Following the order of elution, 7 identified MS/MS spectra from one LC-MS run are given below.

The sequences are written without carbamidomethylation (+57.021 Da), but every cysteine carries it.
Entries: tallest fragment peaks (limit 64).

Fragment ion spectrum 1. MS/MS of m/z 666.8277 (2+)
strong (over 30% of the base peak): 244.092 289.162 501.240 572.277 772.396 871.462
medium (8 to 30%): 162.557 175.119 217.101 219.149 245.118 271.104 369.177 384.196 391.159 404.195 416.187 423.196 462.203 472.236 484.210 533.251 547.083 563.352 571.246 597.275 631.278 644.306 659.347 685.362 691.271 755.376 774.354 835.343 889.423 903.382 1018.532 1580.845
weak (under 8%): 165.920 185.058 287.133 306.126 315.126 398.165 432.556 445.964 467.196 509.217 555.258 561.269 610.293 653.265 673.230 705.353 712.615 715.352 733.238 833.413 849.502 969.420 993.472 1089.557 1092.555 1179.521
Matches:
#1 GADAFVSLAPDNR [high]
Peak labels:
- 175.119: y1
- 244.092: b3
- 287.133: a4
- 289.162: y2
- 315.126: b4
- 398.165: internal-APDN
- 404.195: y3
- 462.203: b5
- 484.210: y4-NH3
- 501.240: y4
- 555.258: y5-NH3
- 561.269: b6
- 572.277: y5
- 685.362: y6
- 755.376: y7-NH3
- 772.396: y7
- 871.462: y8
- 1018.532: y9
- 1089.557: y10

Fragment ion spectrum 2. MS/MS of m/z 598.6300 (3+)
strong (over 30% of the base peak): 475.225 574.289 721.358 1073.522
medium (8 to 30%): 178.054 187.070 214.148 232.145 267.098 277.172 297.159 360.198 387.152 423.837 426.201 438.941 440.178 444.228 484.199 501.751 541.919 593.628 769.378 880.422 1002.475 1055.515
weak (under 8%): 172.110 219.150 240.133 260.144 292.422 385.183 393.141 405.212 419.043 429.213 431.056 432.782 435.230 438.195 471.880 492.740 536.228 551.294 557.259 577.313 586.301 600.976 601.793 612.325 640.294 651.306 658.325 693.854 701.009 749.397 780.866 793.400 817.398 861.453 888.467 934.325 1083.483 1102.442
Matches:
#1 FKPAEADGVSAFVDAGGR [fairly high]
Peak labels:
- 187.070: internal-AD
- 232.145: y2
- 360.198: y4
- 387.152: internal-AEAD
- 405.212: internal-VSAF
- 475.225: y5
- 484.199: internal-PAEAD
- 492.740: b10-H2O 2+
- 501.751: b10 2+
- 557.259: y6-NH3
- 574.289: y6
- 601.793: b12-H2O 2+
- 721.358: y7
- 1002.475: b10
- 1055.515: b11-H2O
- 1073.522: b11

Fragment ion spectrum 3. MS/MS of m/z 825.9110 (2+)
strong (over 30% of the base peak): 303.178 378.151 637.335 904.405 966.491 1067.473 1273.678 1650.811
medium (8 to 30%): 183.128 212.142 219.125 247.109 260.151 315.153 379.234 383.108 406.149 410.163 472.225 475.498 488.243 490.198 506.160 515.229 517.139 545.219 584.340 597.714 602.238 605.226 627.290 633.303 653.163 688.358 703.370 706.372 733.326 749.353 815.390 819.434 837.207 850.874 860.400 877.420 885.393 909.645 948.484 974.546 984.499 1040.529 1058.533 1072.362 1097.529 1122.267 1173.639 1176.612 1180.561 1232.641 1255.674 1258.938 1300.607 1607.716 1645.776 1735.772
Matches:
#1 M[Oxidation]VMPPLPYLSSGQSK [fairly high]
Peak labels:
- 247.109: b2
- 378.151: b3
- 488.243: y5-H2O
- 584.340: internal-PLPYL
- 637.335: y12 2+
- 688.358: y7-H2O
- 706.372: y7
- 948.484: y9-H2O
- 966.491: y9
- 1040.529: b9-H2O
- 1058.533: b9
- 1176.612: y11
- 1255.674: y12-H2O
- 1273.678: y12
- 1650.811: precursor

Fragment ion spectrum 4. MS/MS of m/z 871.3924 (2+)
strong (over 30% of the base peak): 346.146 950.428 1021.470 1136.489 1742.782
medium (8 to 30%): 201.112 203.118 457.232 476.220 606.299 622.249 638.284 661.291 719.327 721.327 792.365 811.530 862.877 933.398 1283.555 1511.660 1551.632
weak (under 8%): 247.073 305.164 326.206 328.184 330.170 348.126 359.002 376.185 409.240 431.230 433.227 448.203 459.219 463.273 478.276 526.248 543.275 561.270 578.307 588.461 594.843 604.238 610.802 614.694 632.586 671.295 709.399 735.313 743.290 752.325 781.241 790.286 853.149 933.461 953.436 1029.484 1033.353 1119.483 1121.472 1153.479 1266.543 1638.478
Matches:
#1 VMDLFDAPTNYENGR [high]
Peak labels:
- 203.118: a2
- 247.073: internal-MD
- 346.146: b3
- 376.185: internal-DLF
- 431.230: a4
- 459.219: b4
- 606.299: b5
- 638.284: y5
- 721.327: b6
- 735.313: y6-NH3
- 752.325: y6
- 792.365: b7
- 862.877: precursor-NH3 2+
- 933.398: y8-NH3
- 950.428: y8
- 1021.470: y9
- 1119.483: y10-NH3
- 1136.489: y10
- 1266.543: y11-NH3
- 1283.555: y11
- 1511.660: y13

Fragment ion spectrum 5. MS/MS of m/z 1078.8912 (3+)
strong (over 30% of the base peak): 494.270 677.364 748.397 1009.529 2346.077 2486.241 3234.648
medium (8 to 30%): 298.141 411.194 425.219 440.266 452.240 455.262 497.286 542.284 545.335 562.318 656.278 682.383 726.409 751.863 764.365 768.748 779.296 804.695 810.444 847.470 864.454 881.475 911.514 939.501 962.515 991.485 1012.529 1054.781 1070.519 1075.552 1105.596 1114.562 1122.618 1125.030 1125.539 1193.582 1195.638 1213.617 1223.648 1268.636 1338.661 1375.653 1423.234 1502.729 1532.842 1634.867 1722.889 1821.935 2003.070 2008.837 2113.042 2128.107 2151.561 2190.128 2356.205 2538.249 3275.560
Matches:
#1 NLQVNLQAGALPAEITVQNSYYVAPSFAQK [fairly high]
Peak labels:
- 298.141: internal-PAE
- 455.262: b4
- 677.364: y6
- 682.383: b6
- 748.397: y7
- 751.863: y13 2+
- 810.444: b7
- 847.470: y8
- 864.454: b8-NH3
- 881.475: b8
- 1009.529: b10
- 1105.596: b11-NH3
- 1122.618: b11
- 1268.636: y24-NH3 2+
- 1502.729: y13
- 1532.842: b15
- 2113.042: y19
- 3234.648: precursor

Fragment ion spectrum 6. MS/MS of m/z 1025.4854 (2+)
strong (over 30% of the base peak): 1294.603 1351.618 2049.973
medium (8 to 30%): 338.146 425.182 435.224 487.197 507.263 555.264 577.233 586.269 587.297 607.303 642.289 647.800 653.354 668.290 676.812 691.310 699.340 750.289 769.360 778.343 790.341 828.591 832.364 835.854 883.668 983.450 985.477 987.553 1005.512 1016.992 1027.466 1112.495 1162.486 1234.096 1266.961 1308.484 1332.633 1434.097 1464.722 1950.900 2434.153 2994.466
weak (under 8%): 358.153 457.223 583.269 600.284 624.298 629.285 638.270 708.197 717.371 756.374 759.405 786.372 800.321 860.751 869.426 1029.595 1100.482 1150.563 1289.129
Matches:
#1 VIEDELGPVDDVFDAFNR [fairly high]
Peak labels:
- 457.223: b4
- 507.263: y4
- 586.269: b5
- 647.800: y11 2+
- 756.374: b7
- 769.360: y6
- 983.450: y8
- 1294.603: y11
- 1351.618: y12
- 1464.722: y13
- 1950.900: y17
- 2049.973: precursor

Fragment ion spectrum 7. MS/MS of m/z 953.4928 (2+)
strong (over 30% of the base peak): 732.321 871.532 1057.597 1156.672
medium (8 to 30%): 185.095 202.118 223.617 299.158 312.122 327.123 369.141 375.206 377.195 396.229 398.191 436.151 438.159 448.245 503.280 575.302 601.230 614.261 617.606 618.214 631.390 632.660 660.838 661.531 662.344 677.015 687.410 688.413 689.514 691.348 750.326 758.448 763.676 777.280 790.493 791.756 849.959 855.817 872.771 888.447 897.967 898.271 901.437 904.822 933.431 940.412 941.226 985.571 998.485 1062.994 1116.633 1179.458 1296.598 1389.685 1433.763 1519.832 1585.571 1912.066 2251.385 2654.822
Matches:
#1 EEAGSYLVGELAGLLTQR [fairly high]
Peak labels:
- 312.122: b3-H2O
- 369.141: b4-H2O
- 687.410: y6
- 732.321: b7-H2O
- 750.326: b7
- 758.448: y7
- 871.532: y8
- 1057.597: y10
- 1156.672: y11
- 1389.685: b14
- 1519.832: y14

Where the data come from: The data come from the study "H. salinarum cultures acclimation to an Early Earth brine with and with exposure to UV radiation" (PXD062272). Sample species: Halobacterium salinarum NRC-1. Recorded for this sample: strain: NRC-1; material: cell envelope extract; extract: cell envelope proteins, tryptic digest. Enzyme: trypsin. Measurements were performed with maXis as the instrument.